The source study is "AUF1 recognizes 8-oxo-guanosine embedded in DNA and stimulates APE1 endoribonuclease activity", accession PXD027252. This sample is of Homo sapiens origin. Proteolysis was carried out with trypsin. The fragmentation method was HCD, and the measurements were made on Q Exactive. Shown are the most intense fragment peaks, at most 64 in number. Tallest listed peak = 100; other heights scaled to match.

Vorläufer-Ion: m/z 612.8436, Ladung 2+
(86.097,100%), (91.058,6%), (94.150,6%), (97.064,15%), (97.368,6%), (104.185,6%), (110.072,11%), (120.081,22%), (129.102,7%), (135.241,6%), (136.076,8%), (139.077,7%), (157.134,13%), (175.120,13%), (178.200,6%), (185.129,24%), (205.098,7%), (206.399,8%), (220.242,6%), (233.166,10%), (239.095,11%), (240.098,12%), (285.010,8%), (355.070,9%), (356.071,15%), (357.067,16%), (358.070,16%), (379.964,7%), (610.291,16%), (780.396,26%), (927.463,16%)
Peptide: LAIFGIGYNTR (almost certain, 99%)
Precursor mass error: +5.2 ppm
Explained intensity: 56%
Backbone bonds with an ion: 5 of 10
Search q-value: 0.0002
Source protein: Myb/SANT-like DNA-binding domain-containing protein 2 (MSANTD2, Q6P1R3)
Location: 313-323
Protein's organism: Homo sapiens
Measured neutral mass: 1223.673 Da
Order not fixed by the main ion series: L1-A2, G5-I6, G7-T10
Assigned peaks: imm L/I (86.097), imm F (120.081), imm Y (136.076), a2 (157.134), y1 (175.120), b2 (185.129), int(FG) (205.098), y5 (610.291), y7 (780.396), y8 (927.463)